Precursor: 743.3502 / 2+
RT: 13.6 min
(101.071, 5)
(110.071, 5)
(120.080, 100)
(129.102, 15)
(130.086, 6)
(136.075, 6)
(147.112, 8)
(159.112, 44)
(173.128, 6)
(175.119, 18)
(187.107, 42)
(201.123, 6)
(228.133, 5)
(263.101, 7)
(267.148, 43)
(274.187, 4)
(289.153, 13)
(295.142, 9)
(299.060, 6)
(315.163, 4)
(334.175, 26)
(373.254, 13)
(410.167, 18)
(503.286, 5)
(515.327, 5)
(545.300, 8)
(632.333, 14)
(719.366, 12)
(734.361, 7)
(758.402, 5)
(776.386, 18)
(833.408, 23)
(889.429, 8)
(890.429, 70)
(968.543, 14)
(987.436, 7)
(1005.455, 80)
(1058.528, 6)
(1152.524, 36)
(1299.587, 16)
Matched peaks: 175.119: y(1) +R | 274.187: y(2) +V | 373.254: y(3) +V | 545.300: y(5) +GD | 632.333: y(6) +S | 719.366: y(7) +S | 776.386: y(8) +G | 833.408: y(9) +G | 890.429: y(10) +G | 1005.455: y(11) +N(+0.98) | 1152.524: y(12) +F | 1299.587: y(13) +F | 187.107: b(2) +SV | 334.175: b(3) +F | 987.436: y(11)-H2O | 159.112: a(2) | 263.101: internal FN(+0.98) | 267.148: internal FF-CO | 295.142: internal FF | 410.167: internal FFN(+0.98) | 120.080: immonium F
Interpretation: SVFFN(+0.98)GGGSSGDVVR [99%]
PTMs: deamidation on N5
Chemical formula: C64H96N18O23
Explained intensity: 82%
Bonds covered: 12 of 14
Protein's organism: Dictyostelium discoideum
Order not fixed by the main ion series: S1-V2, G11-D12

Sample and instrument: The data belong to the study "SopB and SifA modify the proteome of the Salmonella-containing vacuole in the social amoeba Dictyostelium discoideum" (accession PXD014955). Species in the dataset: Dictyostelium discoideum and Salmonella enterica subsp. enterica serovar Typhimurium str. 14028S. Recorded for this sample: fraction: gel slice 3. Digestion protease: trypsin. Spectra from Q Exactive, fragmentation method HCD.